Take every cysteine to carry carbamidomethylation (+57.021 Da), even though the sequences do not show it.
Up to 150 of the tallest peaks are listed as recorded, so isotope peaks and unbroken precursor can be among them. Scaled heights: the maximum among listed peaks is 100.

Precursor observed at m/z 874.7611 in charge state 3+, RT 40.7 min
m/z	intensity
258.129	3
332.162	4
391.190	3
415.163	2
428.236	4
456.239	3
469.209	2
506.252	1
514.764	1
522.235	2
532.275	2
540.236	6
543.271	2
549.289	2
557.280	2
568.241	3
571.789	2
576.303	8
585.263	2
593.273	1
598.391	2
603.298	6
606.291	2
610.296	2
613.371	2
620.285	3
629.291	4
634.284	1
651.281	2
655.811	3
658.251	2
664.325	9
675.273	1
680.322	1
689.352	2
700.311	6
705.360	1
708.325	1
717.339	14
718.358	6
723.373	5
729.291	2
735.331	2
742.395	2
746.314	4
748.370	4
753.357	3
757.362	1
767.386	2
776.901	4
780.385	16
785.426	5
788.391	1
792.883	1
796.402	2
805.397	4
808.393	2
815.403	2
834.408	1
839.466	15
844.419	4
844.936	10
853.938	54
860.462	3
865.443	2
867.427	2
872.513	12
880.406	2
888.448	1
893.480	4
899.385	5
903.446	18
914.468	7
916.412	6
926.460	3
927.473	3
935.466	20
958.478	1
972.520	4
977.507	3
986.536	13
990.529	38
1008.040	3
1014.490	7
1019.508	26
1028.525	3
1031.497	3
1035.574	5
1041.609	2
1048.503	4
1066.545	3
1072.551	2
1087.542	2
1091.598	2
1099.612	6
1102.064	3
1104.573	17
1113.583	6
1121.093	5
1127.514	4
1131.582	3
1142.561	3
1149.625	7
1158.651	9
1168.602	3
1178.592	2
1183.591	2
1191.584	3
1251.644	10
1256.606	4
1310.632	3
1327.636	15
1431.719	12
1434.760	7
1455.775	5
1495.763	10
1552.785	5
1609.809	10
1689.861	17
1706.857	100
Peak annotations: 391.190: y3, 576.303: y5, 723.373: y6, 780.385: y7, 893.480: y8, 990.529: y9, 1104.573: y10, 1251.644: y11, 1495.763: y13, 1552.785: y14, 776.901: y14^2, 1609.809: y15, 805.397: y15^2, 1706.857: y16, 853.938: y16^2, 935.466: y17^2, 1019.508: y19^2, 585.263: b7, 753.357: b9, 916.412: b10, 1127.514: b13, 705.360: y6-18, 972.520: y9-18, 1087.542: y10-17, 796.402: y15-18^2, 1689.861: y16-17, 844.936: y16-18^2, 926.460: y17-18^2, 568.241: b7-17, 735.331: b9-18, 899.385: b10-17, 332.162: internal PAY, 603.298: internal PFFNP
Top hit: GLAGS[Formyl]GNPAYPGGPFFNPLGFGKDEK
Est. probability: 50%
Other possibilities: [Formyl]-GLAGSGNPAYPGGPFFNPLGFGKDEK 30%; something unlisted 20%
The site of the modification is ambiguous.

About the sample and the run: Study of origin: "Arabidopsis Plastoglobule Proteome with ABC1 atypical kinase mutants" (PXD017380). This sample is of Arabidopsis thaliana origin. Sample details: strain: Col-0; time: 2.5 weeks growth; medium: soil, 16 hour photoperiod. Proteolysis was carried out with trypsin. Mass spectrometer: Q Exactive.